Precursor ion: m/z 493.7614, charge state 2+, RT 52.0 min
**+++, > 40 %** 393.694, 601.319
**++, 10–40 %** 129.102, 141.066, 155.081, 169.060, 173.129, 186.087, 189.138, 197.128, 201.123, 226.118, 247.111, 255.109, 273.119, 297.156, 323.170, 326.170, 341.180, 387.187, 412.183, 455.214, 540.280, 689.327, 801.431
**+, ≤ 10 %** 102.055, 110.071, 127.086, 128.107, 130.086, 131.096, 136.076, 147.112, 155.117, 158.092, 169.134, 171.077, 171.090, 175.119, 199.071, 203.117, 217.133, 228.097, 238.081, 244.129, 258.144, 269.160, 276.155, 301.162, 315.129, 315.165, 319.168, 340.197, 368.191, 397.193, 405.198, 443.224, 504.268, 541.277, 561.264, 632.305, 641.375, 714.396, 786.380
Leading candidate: ANSIPVEEK, near certain
Modifications: none
Molecular formula: C42H71N11O16
Calculated monoisotopic mass: 985.5080 Da
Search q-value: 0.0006
Species: Physcomitrium patens
Fragment annotation: {"y(1)": 147.112, "y(2)": 276.155, "y(3)": 405.198, "y(4)": 504.268, "y(5)": 601.319, "y(5)²⁺": 301.162, "y(6)": 714.396, "y(7)": 801.431, "b(2)": 186.087, "b(3)": 273.119, "y(1)-H2O": 129.102, "y(1)-NH3": 130.086, "y(2)-H2O": 258.144, "y(3)-H2O": 387.187, "b(2)-NH3": 169.060, "b(3)-H2O": 255.109, "b(4)-H2O": 368.191, "a(2)": 158.092, "int NSI-H2O": 297.156, "int NSI": 315.165, "int PVE": 326.170, "int PVEE": 455.214, "immonium E": 102.055}

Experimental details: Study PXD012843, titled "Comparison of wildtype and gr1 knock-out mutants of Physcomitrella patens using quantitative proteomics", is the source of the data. organism=Physcomitrium patens. The sample: material: protonema; treatment: low light; mixed genotypes: wild type background (plastid roGFP2 sensor line) and gr1 knockout. Peptides were produced with trypsin as the protease. Run on Q Exactive, fragmented with HCD.